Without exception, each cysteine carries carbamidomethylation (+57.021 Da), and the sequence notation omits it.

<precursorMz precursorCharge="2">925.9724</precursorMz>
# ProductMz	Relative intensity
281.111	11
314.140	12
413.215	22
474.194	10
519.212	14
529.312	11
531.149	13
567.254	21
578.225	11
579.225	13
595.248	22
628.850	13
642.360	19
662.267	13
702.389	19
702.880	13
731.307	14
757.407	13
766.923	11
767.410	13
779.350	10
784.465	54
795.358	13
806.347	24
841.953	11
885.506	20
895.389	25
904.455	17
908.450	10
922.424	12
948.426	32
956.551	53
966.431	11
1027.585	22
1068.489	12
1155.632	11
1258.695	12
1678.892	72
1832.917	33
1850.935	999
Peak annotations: 784.465 y8, 885.506 y9 +T, 956.551 y10 +A, 1027.585 y11 +A, 1155.632 y12 +Q, 628.850 y13++ +T, 702.389 y14++ +F, 1678.892 y16 +FQ, 595.248 b5, 895.389 b8 +TQA, 966.431 b9 +A, 757.407 y15-H2O++, 578.225 b5-NH3, 806.347 b7-H2O, 948.426 b9-H2O, 567.254 a5, 1850.935 prec
Proposed sequence: GDFQFTQAATGGGQIKPK (90%)
Mods: none | Explained intensity: 82% | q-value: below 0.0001 | Residues the ladder does not order: G1-D2, F3-Q4, G11-K18

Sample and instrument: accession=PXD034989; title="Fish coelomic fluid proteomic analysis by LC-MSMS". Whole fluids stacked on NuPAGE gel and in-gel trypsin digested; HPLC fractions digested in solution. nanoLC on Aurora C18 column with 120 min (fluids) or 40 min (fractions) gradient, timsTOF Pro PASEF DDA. Proteolysis was carried out with trypsin. Acquired on timsTOF Pro.